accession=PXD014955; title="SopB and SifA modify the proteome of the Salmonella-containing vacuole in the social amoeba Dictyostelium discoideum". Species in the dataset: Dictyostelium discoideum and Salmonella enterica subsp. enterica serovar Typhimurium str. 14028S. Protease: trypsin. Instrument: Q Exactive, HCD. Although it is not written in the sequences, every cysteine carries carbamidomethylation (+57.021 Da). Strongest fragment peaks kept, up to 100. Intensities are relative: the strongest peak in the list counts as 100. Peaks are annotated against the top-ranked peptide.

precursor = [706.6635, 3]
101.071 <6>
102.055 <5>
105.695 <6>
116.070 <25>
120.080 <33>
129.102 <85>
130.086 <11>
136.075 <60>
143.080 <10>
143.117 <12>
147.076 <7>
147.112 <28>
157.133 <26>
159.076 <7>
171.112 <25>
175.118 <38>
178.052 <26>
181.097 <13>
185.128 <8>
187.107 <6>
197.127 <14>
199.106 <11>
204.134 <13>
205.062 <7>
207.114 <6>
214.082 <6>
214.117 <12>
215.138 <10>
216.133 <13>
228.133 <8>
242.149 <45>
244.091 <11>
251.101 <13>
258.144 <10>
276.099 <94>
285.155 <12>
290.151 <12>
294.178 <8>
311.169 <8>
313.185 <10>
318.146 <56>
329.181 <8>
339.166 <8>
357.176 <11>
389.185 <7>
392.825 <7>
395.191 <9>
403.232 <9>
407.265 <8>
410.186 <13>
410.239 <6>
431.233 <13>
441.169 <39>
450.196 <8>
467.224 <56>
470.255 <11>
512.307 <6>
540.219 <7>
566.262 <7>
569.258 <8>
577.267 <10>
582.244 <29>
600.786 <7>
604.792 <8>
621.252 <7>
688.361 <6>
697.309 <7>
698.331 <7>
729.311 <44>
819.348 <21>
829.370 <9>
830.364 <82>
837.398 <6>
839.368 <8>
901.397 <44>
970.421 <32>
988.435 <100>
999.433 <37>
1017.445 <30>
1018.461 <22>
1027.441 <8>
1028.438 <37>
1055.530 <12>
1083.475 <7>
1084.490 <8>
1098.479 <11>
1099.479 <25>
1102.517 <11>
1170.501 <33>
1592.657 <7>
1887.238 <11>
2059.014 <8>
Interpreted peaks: 175.12 = y1 +R, 467.22 = y3 +YE, 582.24 = y4 +D, 729.31 = y5 +F, 830.36 = y6 +T, 901.40 = y7 +A, 988.44 = y8 +S, 251.10 = b2 +YS, 819.35 = b7, 410.19 = b7^2, 1017.45 = b9 +PT, 450.20 = y3-17, 970.42 = y8-18, 1084.49 = y9-17, 181.10 = b3-18^2, 600.79 = b11-17^2, 313.19 = internal SKP, 441.17 = internal PNND, 470.26 = internal PTISA, 102.06 = immonium E, 120.08 = immonium F, 136.08 = immonium Y
Putative IDs:
* YSKPNNDPTISATFDYER: confident
Molecular formula: C93H136N24O33
Precursor error: -0.7 ppm
Taxon: Dictyostelium discoideum
Precursor neutral mass: 2116.969 Da
Order not shown by the fragments: Y1-S2, K3-D7, P8-T9, Y16-E17